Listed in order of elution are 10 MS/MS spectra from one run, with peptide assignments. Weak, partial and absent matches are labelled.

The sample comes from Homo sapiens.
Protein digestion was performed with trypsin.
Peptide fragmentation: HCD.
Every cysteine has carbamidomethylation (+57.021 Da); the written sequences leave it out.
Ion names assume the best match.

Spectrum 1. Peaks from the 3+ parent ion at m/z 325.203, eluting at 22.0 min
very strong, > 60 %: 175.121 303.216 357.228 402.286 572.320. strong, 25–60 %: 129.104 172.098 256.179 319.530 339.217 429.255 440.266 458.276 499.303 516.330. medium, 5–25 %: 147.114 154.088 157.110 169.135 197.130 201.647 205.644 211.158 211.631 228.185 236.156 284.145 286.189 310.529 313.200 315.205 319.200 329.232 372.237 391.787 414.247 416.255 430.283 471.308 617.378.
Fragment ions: 175.121: y1, 303.216: y2, 402.286: y3, 201.647: y3^2, 516.330: y4, 617.378: y5, 256.179: b2, 357.228: b3, 458.276: b4, 572.320: b5, 157.110: y1-H2O, 286.189: y2-NH3, 499.303: y4-NH3, 339.217: b3-H2O, 440.266: b4-H2O, 228.185: a2, 329.232: a3, 430.283: a4, 319.200: prec-H2O^3, 319.530: prec-NH3^3
Leading candidate: RVTTNVKR
Match confidence: firm, 99%
PTMs: none
Monoisotopic mass: 972.5829 Da
Matched intensity: 69%
Protein: Amyloid beta precursor protein binding family B member 2 (APBB2, Q92870)
Location: 732-739

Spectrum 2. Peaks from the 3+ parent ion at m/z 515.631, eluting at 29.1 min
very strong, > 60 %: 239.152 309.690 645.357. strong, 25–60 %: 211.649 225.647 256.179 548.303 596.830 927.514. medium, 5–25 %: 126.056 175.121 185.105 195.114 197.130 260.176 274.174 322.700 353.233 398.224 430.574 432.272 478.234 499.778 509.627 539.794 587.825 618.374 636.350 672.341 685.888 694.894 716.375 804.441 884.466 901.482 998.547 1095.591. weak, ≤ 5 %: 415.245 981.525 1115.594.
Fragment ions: 175.121: y1, 432.272: y3, 618.374: y5, 309.690: y5^2, 804.441: y7, 998.547: y9, 499.778: y9^2, 1095.591: y10, 548.303: y10^2, 596.830: y11^2, 398.224: y11^3, 645.357: y12^2, 430.574: y12^3, 256.179: b2, 353.233: b3, 225.647: b4^2, 274.174: b5^2, 322.700: b6^2, 927.514: b9, 685.888: b13^2, 415.245: y3-NH3, 716.375: y6-NH3, 884.466: y8-NH3, 981.525: y9-NH3, 539.794: y10-NH3^2, 587.825: y11-H2O^2, 636.350: y12-H2O^2, 239.152: b2-NH3, 509.627: prec-H2O^3, 195.114: internal PP, 478.234: internal PPPAD
Leading candidate: VRPPPPPADSVTRR
Match confidence: firm, 99%
PTMs: none
Monoisotopic mass: 1543.8583 Da
Matched intensity: 87%
Protein: Amyloid beta precursor protein binding family B member 2 (APBB2, Q92870)
Location: 719-732

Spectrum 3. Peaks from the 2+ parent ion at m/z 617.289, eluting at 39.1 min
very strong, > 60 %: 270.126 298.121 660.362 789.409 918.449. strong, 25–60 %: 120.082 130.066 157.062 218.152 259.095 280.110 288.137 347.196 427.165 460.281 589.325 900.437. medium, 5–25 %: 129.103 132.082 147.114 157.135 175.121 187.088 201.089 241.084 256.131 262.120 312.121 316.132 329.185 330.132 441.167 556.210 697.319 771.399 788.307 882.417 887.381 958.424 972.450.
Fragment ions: 147.114: y1, 218.152: y2, 347.196: y3, 460.281: y4, 589.325: y5, 660.362: y6, 789.409: y7, 918.449: y8, 316.132: b2, 887.381: b7, 129.103: y1-H2O, 329.185: y3-H2O, 771.399: y7-H2O, 900.437: y8-H2O, 298.121: b2-H2O, 427.165: b3-H2O, 556.210: b4-H2O, 288.137: a2, 201.089: internal EA, 241.084: internal EE-H2O, 259.095: internal EE, 312.121: internal EEA-H2O, 330.132: internal EEA
Leading candidate: EWEEAELQ[Deamidated]AK
Match confidence: firm, 99%
PTMs: deamidation on Q8
Monoisotopic mass: 1232.5561 Da
Matched intensity: 68%
Protein: Amyloid beta precursor like protein 2 (APLP2, Q06481)
Location: 411-420

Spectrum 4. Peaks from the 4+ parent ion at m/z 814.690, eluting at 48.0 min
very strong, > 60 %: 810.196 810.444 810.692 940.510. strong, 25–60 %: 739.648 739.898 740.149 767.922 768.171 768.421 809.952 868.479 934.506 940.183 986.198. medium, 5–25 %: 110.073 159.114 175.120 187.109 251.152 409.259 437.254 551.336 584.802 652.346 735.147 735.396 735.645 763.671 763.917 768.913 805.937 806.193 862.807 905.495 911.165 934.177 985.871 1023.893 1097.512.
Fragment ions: 175.120: y1, 584.802: y10^2, 868.479: y23^3, 911.165: y24^3, 940.183: y25^3, 985.871: y26^3, 739.648: y26^4, 767.922: y27^4, 187.109: b2, 437.254: b4, 652.346: b6, 159.114: a2, 409.259: a4, 810.196: prec-NH3^4, 110.073: immonium H, 739.898: y26^4 iso1, 740.149: y26^4 iso2, 768.171: y27^4 iso1, 768.421: y27^4 iso2, 810.444: prec-NH3^4 iso1, 810.692: prec-NH3^4 iso2, 940.510: y25^3 iso1, 986.198: y26^3 iso1
Leading candidate: SVLHSQPIVSIRVWGVGRDNGRDFAYVAR selected as M+1
Match confidence: tentative, 45%
Runners-up: SVLHSQPIVSIRVWGVGRDN[Deamidated]GRDFAYVAR, speculative, 35%; SVLHSQ[Deamidated]PIVSIRVWGVGRDNGRDFAYVAR, speculative, 10%
Protein: Amyloid beta precursor protein binding family B member 2 (APBB2, Q92870)
Location: 488-516

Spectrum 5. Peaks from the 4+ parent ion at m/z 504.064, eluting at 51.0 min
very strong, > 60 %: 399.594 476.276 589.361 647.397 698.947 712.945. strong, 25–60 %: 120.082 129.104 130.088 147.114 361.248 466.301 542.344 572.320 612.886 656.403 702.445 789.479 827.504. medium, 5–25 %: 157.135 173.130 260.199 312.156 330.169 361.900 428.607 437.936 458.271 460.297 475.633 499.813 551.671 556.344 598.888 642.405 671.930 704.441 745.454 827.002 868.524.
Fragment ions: 147.114: y1, 260.199: y2, 361.248: y3, 476.276: y4, 589.361: y5, 702.445: y6, 789.479: y7, 671.930: y12^2, 572.320: b5, 556.344: b10^2, 612.886: b11^2, 656.403: b12^2, 437.936: b12^3, 712.945: b13^2, 475.633: b13^3, 827.002: b15^2, 551.671: b15^3, 129.104: y1-H2O, 130.088: y1-NH3, 120.082: b2-NH3^2, 647.397: b12-H2O^2, 868.524: b16-H2O^2, 499.813: prec-NH3^4, 312.156: internal IDT-H2O, 330.169: internal IDT, 827.504: b15^2 iso1
Leading candidate: RVTTNVKRGVLSLIDTLK
Match confidence: firm, 99%
PTMs: none
Monoisotopic mass: 2012.2106 Da
Matched intensity: 71%
Protein: Amyloid beta precursor protein binding family B member 2 (APBB2, Q92870)
Location: 732-749

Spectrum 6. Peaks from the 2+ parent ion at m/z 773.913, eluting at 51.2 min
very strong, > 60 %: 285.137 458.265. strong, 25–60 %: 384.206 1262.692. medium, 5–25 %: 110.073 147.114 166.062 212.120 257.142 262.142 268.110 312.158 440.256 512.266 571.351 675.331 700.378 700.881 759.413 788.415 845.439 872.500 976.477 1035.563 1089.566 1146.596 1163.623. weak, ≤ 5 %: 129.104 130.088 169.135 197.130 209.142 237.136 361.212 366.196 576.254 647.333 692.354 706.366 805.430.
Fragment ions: 147.114: y1, 262.142: y2, 361.212: y3, 458.265: y4, 571.351: y5, 759.413: y7, 872.500: y8, 1035.563: y9, 1163.623: y10, 1262.692: y11, 700.378: y12^2, 285.137: b2, 384.206: b3, 512.266: b4, 675.331: b5, 788.415: b6, 845.439: b7, 976.477: b8, 1089.566: b9, 129.104: y1-H2O, 130.088: y1-NH3, 440.256: y4-H2O, 1146.596: y10-NH3, 366.196: b3-H2O, 692.354: b12-NH3^2, 257.142: a2, 647.333: a5, 169.135: internal PV-CO, 197.130: internal PV, 209.142: internal HV-CO, 237.136: internal HV, 312.158: internal PVD, 110.073: immonium H, 700.881: y12^2 iso1
Leading candidate: FHVQYLGMLPVDK
Match confidence: firm, 99%
PTMs: none
Monoisotopic mass: 1545.8014 Da
Matched intensity: 92%
Protein: Amyloid beta precursor protein binding family B member 2 (APBB2, Q92870)
Location: 590-602

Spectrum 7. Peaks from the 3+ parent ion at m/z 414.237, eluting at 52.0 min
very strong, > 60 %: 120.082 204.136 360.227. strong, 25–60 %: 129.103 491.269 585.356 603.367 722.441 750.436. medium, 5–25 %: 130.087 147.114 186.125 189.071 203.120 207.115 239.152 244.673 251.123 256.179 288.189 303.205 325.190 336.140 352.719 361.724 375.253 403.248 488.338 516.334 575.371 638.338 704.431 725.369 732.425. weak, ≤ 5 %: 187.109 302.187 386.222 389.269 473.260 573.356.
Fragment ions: 147.114: y1, 204.136: y2, 303.205: y3, 360.227: y4, 491.269: y5, 638.338: y6, 725.369: y7, 256.179: b2, 403.248: b3, 516.334: b4, 603.367: b5, 302.187: b5^2, 750.436: b6, 129.103: y1-H2O, 130.087: y1-NH3, 186.125: y2-H2O, 187.109: y2-NH3, 239.152: b2-NH3, 386.222: b3-NH3, 585.356: b5-H2O, 732.425: b6-H2O, 375.253: a3, 488.338: a4, 575.371: a5, 722.441: a6, 189.071: internal MG, 336.140: internal FMG, 120.082: immonium F
Leading candidate: VRFLSFMGVGK
Match confidence: firm, 99%
PTMs: none
Monoisotopic mass: 1239.6798 Da
Matched intensity: 90%
Protein: Amyloid beta precursor protein binding family B member 2 (APBB2, Q92870)
Location: 654-664

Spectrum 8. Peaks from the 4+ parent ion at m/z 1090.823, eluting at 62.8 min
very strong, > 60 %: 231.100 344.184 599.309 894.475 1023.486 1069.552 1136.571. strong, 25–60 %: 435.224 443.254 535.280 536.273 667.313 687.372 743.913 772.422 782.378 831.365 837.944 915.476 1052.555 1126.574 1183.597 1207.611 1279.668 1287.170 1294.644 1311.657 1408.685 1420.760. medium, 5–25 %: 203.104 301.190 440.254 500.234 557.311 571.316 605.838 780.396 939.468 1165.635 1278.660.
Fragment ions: 435.224: y4, 536.273: y5, 667.313: y6, 780.396: y7, 1023.486: y9, 1136.571: y10, 1207.611: y11, 1294.644: y12, 1408.685: y13, 1287.170: y24^2, 231.100: b2, 344.184: b3, 443.254: b4, 571.316: b5, 605.838: b10^2, 687.372: b11^2, 743.913: b12^2, 772.422: b13^2, 837.944: b14^2, 1278.660: y24-NH3^2, 203.104: a2, 440.254: internal PVDK
Leading candidate: TELVQKFHVQYLGMLPVDKPVGMDILNSAIENLMTSSNK
Match confidence: firm, 99%
PTMs: none
Monoisotopic mass: 4359.2317 Da
Matched intensity: 55%
Protein: Amyloid beta precursor protein binding family B member 2 (APBB2, Q92870)
Location: 584-622

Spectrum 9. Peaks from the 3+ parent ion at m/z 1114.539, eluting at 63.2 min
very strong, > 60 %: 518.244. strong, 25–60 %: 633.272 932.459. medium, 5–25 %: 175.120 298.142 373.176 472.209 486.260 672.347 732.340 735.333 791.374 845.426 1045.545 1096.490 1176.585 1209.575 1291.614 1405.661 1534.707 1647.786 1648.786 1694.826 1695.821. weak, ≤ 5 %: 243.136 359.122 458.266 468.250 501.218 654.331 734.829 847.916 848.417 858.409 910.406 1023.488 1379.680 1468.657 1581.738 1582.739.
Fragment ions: 175.120: y1, 518.244: y4, 633.272: y5, 732.340: y6, 845.426: y7, 932.459: y8, 1045.545: y9, 1176.585: y10, 1291.614: y11, 1405.661: y12, 1534.707: y13, 1647.786: y14, 373.176: b4, 486.260: b5, 672.347: b6, 858.409: b8, 1468.657: b13, 734.829: b13^2, 1581.738: b14, 791.374: b14^2, 1694.826: b15, 847.916: b15^2, 501.218: y4-NH3, 298.142: b3-H2O, 468.250: b5-H2O, 654.331: b6-H2O, 458.266: a5, 243.136: internal LE, 359.122: internal END, 472.209: internal LEND, 735.333: b13^2 iso1, 848.417: b15^2 iso1, 1582.739: b14 iso1, 1648.786: y14 iso1, 1695.821: b15 iso1
Leading candidate: DTVGIWGEGKDM[Oxidation]YLILENDMLSLVDPMDR
Match confidence: firm, 99%
PTMs: oxidation on M12
Monoisotopic mass: 3340.5666 Da
Matched intensity: 95%
Protein: Amyloid beta precursor protein binding family B member 2 (APBB2, Q92870)
Location: 459-487

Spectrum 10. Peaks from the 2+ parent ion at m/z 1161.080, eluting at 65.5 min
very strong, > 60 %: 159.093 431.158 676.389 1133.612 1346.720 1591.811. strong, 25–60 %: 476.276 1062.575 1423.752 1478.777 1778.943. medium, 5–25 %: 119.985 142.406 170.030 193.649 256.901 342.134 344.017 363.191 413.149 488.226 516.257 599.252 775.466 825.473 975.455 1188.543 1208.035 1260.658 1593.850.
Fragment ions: 363.191: y3, 476.276: y4, 676.389: y6, 775.466: y7, 1062.575: y10, 1133.612: y11, 1346.720: y13, 1591.811: y15, 431.158: b3, 1188.543: b10, 413.149: b3-H2O, 159.093: immonium W
Leading candidate: EDWLSVNMNVADATVTVISEK
Match confidence: good, 90%
PTMs: none
Monoisotopic mass: 2320.1257 Da
Matched intensity: 65%
Protein: Amyloid beta precursor protein binding family B member 2 (APBB2, Q92870)
Location: 623-643